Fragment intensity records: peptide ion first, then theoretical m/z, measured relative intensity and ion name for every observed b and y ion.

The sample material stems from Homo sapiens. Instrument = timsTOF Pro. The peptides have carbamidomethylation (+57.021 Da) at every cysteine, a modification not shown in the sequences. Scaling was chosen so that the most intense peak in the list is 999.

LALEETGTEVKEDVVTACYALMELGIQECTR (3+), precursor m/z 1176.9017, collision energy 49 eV
427.255[181] = b4
436.197[369] = y3
556.298[228] = b5
565.240[731] = y4
657.345[141] = b6
693.298[442] = y5
708.349[402] = b13++
714.367[221] = b7
806.383[490] = y6
807.417[510] = b15++
863.404[999] = y7
893.459[255] = b17++
944.457[188] = b9
973.475[141] = b18++
976.488[422] = y8
1043.526[315] = b10
1055.006[67] = b19++
1090.525[329] = b20++
1105.531[490] = y9
1147.067[148] = b21++
1236.571[241] = y10
1277.109[148] = b23++
1333.651[375] = b24++
1349.655[161] = y11
1408.169[148] = y24++
1420.692[154] = y12
1436.680[261] = y25++
1583.756[261] = y13

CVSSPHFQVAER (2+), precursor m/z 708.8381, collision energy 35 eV
260.106[670] = b2
304.162[317] = y2
347.138[439] = b3
375.199[384] = y3
434.170[396] = b4
474.267[445] = y4
531.223[67] = b5
602.326[688] = y5
668.282[317] = b6
749.394[999] = y6
815.350[238] = b7
886.453[390] = y7
943.409[329] = b8
983.506[299] = y8
1042.477[366] = b9
1070.538[408] = y9
1157.570[390] = y10
1242.557[323] = b11
1256.638[85] = y11

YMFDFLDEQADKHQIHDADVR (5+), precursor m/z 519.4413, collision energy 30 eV
274.187[856] = y2
295.111[285] = b2
356.672[491] = y6++
389.214[344] = y3
442.180[344] = b3
460.251[951] = y4
545.773[354] = y9++
557.206[285] = b4
575.278[999] = y5
609.821[380] = y10++
702.853[328] = y12++
712.337[211] = y6
752.327[333] = b12++
817.359[122] = b6
825.421[280] = y7
945.459[63] = y16++
953.480[301] = y8
1090.539[206] = y9

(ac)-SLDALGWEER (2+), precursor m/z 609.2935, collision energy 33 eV
243.134[390] = b2
304.162[999] = y2
433.204[519] = y3
599.304[529] = b6
914.425[110] = b8
1043.468[200] = b9

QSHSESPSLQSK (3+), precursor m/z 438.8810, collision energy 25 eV
330.190[434] = y6++
353.157[227] = b3
362.203[413] = y3
377.162[510] = b7++
438.227[503] = y8++
440.189[248] = b4
475.287[379] = y4
562.320[999] = y5
569.231[158] = b5
656.263[593] = b6
659.372[593] = y6
746.404[69] = y7

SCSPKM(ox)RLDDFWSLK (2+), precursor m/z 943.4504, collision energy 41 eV
260.197[533] = y2
795.404[466] = y6
863.386[511] = b7
910.430[555] = y7
976.470[111] = b8
1091.497[999] = b9

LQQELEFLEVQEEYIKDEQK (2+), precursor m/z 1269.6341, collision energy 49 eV
404.214[999] = y3
499.251[685] = b4
519.241[783] = y4
647.336[842] = y5
741.378[215] = b6
760.420[215] = y6
888.446[803] = b7
923.483[568] = y7
1130.573[411] = b9
1181.568[411] = y9
1309.627[568] = y10
1408.695[431] = y11
1537.738[490] = y12

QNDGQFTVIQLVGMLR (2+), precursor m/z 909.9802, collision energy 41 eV
288.203[381] = y2
358.136[375] = b3
415.157[283] = b4
419.243[121] = y3
476.265[999] = y4
543.216[421] = b5
575.333[659] = y5
688.417[323] = y6
690.284[300] = b6
791.332[69] = b7
816.476[427] = y7
890.400[139] = b8
929.560[225] = y8
1003.484[64] = b9
1028.629[248] = y9
1129.676[300] = y10
1131.543[173] = b10
1244.627[69] = b11
1276.745[300] = y11
1343.695[294] = b12
1400.717[69] = b13
1461.825[69] = y13

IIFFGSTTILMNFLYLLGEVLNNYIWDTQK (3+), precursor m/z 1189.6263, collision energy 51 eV
374.244[719] = b3
376.219[999] = y3
477.240[280] = y7++
677.325[839] = y5
867.461[220] = b8
1093.629[519] = b10
1294.643[200] = y10
1485.781[200] = b13

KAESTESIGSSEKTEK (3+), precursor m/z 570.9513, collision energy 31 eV
367.172[949] = b7++
404.706[525] = y7++
634.341[726] = y5
646.304[504] = b6
721.373[737] = y6
733.336[797] = b7
808.405[545] = y7
846.420[232] = b8
865.426[999] = y8
978.510[252] = y9

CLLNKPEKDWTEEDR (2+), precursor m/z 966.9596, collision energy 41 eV
274.122[156] = b2
290.146[843] = y2
387.206[999] = b3
501.249[812] = b4
629.344[421] = b5
649.279[640] = y5
726.397[172] = b6
835.358[874] = y6
1078.480[343] = y8
1098.561[624] = b9
1284.641[687] = b10
1304.575[359] = y10
1546.713[156] = y12

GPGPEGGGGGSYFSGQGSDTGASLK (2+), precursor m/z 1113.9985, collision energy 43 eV
260.197[687] = y2
347.229[859] = y3
418.266[156] = y4
495.220[999] = b6
552.241[546] = b7
576.335[843] = y6
810.338[562] = b11
835.416[500] = y9
1120.469[749] = b13

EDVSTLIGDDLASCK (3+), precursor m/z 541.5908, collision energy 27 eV
289.652[730] = y5++
465.213[589] = y4
489.732[794] = y9++
578.297[999] = y5
645.309[500] = b6
1045.468[256] = b10